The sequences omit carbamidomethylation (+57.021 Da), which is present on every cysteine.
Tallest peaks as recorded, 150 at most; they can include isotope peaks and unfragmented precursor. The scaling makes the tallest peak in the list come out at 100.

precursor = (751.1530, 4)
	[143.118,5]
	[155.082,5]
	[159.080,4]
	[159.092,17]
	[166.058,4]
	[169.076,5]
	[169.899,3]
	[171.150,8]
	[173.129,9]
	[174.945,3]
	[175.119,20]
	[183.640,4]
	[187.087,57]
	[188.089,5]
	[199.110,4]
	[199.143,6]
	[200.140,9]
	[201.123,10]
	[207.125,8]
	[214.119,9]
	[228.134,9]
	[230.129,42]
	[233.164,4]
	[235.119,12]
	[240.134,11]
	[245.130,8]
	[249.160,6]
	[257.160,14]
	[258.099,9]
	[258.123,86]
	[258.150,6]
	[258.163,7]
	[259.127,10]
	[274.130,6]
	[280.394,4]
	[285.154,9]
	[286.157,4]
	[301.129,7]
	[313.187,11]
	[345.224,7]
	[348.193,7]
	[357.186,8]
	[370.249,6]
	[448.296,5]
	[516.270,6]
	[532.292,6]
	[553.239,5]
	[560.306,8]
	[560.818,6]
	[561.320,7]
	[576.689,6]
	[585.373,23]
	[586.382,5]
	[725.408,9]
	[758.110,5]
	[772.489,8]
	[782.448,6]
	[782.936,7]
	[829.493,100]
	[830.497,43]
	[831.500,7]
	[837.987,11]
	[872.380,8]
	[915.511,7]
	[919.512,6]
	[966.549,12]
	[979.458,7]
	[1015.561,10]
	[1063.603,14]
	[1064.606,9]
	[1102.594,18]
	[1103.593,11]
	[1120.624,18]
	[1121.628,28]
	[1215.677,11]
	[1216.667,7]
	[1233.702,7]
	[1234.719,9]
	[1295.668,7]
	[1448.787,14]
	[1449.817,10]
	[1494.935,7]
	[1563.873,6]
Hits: {"AWVVNLENTHYIIGSAIGPHPFPTIVR": "90%"}
Chemical formula: C141H213N37O36 | Precursor error: -4.8 ppm | Explained intensity: 64% | Order not shown by the fragments: A1-W2, V4-H10, G14-A16, P21-F22, P23-V26
Peak assignments: y1 = 175.119; y5 = 585.373; y7 = 829.493; y8 = 966.549; y9 = 1063.603; y10 = 1120.624; y10 2+ = 560.818; y11 = 1233.702; y14 = 1448.787; y16 2+ = 837.987; y17 2+ = 919.512; y25 3+ = 915.511; b2 = 258.123; b3 = 357.186; y2-NH3 = 257.160; y3-NH3 = 370.249; y10-H2O = 1102.594; y11-H2O = 1215.677; a2 = 230.129; internal GP = 155.082; internal VV-CO = 171.150; internal VV = 199.143; internal NL-CO = 200.140; internal PH-CO = 207.125; internal VN = 214.119; internal NL = 228.134; internal PH = 235.119; internal PF = 245.130; internal WV = 286.157; internal HY = 301.129; internal VVN = 313.187; imm. W = 159.092; b2 isotope = 259.127; y10 2+ isotope = 561.320; y5 isotope = 586.382; y7 isotope = 830.497; y7 2nd isotope = 831.500; y9 isotope = 1064.606; y10-H2O isotope = 1103.593

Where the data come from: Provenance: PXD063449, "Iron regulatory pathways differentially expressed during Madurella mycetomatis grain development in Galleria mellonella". Derived from Madurella mycetomatis. Sample details: strain: MM55; material: mycelia; treatment: iron limitation; time: 7 days; medium: iron-deplete yeast nitrogen base with glucose and glutamine, pH 6.5; extract: SDS lysate, FASP tryptic digest. Protease for the digest: trypsin. MS/MS on Q Exactive, fragmentation by HCD.